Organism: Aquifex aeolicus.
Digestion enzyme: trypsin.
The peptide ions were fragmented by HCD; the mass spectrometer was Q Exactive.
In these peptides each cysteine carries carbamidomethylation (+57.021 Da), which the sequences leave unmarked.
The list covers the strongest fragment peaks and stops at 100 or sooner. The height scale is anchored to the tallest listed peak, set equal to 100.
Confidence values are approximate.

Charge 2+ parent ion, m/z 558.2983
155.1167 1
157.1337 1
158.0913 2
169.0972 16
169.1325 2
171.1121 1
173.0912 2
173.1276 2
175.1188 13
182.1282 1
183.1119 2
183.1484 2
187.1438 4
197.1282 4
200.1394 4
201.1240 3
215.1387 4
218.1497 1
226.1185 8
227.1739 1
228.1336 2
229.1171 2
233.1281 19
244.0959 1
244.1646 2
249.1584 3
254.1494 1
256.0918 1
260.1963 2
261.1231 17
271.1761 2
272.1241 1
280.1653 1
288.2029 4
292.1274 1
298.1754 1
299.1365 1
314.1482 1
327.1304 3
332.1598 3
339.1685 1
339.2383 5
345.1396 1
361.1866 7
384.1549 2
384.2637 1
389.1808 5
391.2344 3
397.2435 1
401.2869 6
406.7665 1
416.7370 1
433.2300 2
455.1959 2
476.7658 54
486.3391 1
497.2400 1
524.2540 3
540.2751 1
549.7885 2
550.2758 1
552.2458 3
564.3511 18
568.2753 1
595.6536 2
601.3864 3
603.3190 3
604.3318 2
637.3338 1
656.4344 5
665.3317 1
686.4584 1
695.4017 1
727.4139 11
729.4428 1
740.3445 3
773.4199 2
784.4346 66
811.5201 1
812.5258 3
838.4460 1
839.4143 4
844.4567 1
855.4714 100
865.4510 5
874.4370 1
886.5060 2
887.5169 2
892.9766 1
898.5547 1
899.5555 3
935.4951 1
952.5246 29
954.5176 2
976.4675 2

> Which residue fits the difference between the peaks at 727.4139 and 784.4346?
gap=57.0207; residue=glycine (G); residue mass=57.0215

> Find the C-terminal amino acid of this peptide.
Arginine, i.e. R.

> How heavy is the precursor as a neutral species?
The neutral mass is 1114.582 Da, from (m/z − 1.00728) × 2.

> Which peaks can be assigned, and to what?
175.1188 = y1 +R, 288.2029 = y2 +L, 401.2869 = y3 +I, 564.3511 = y4 +Y, 727.4139 = y5 +Y, 784.4346 = y6 +G, 855.4714 = y7 +A, 952.5246 = y8 +P, 476.7658 = y8^2, 261.1231 = b2 +YP, 332.1598 = b3 +A, 389.1808 = b4 +G, 552.2458 = b5 +Y, 158.0913 = y1-NH3, 271.1761 = y2-NH3, 384.2637 = y3-NH3, 838.4460 = y7-NH3, 935.4951 = y8-NH3, 314.1482 = b3-H2O, 233.1281 = a2, 361.1866 = a4, 524.2540 = a5, 549.7885 = precursor-NH3^2, 169.0972 = PA internal, 226.1185 = PAG internal, 227.1739 = IL internal, 292.1274 = AGY internal, 384.1549 = GYY internal, 455.1959 = AGYY internal, 497.2400 = GYYI internal, 665.3317 = PAGYYI internal

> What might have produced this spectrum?
YPAGYYILR (prob. 99%)

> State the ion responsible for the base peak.
The peak at m/z 855.4714 is y7: the last 7 residues (AGYYILR), charge 1+.

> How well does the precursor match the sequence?
A theoretical m/z of 558.2978 puts the error at +0.8 ppm.

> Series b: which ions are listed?
b2, b3, b4 and b5.